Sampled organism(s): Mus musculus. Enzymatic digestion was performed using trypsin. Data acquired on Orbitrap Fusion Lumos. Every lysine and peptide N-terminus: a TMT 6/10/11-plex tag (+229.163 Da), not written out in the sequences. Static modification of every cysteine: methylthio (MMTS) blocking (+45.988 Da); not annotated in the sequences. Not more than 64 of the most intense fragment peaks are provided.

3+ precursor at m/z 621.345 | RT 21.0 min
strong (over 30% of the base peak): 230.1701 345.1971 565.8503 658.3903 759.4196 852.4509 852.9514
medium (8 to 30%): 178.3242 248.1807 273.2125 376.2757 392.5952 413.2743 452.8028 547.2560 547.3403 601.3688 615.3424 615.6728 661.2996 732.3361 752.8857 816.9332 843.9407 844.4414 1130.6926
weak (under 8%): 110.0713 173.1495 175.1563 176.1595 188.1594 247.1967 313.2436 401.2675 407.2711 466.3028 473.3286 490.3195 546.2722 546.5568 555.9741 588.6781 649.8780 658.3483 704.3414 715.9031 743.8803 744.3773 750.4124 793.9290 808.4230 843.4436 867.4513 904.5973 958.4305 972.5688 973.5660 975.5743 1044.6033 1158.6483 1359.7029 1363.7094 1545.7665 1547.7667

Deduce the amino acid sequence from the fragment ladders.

The 3+ precursor at m/z 621.345 corresponds to a neutral mass of 1861.013 Da.

y series (read from the C-terminus; start 19.018, water plus a proton):
y1 376.2757: +357.2579 = K(+229.16)
y2 490.3195: +114.0438 = N
y3 547.3403: +57.0208 = G
y4 904.5973: +357.2570 = K(+229.16)
y6 1130.6926: +226.0953 = a gap that could be E + P
End of the y ladder to MH+: 731.33 = a stretch that the mass alone does not identify

Reading from the N-terminal end, the b series starts at a proton (1.007):
b1 345.1971: +344.1898 = maybe D, after taking off the terminal +229.16
b3 547.2560: +202.0589 = a gap that could be A + M, or D + S
b4 661.2996: +114.0436 = N
b5 732.3361: +71.0365 = A
b7 958.4305: +226.0944 = a gap that could be E + P

From these steps alone: (344.1898 Da)(202.0589 Da)NA(226.0944 Da)KGNK.

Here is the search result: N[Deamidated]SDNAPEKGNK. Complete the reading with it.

[TMT6plex]-N[Deamidated] weighs 344.190, for the gap of 344.1898.
SD weighs 202.059, for the gap of 202.0589.
PE weighs 226.095, for the gap of 226.0944.
Its calculated mass is 1861.015 Da, and the precursor gives 1861.013.

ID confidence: confident
Ions assigned: 759.4196 y10++, 345.1971 b1+, 230.1701 cleaved tag, 565.8503 y6++, 658.3903 y8++, 547.2560 b3+, 615.6728 precursor-NH3+++, 452.8028 y4++, 376.2757 y1+, 547.3403 y3+, 661.2996 b4+, 732.3361 b5+, 615.3424 precursor-H2O+++, 601.3688 y7++, 1130.6926 y6+, 704.3414 a5+, 658.3483 b8++, 958.4305 b7+, 744.3773 b10++ iso1, 743.8803 b10++, 904.5973 y4+, 750.4124 y10-H2O++, 649.8780 y8-NH3++, 490.3195 y2+, 715.9031 y9++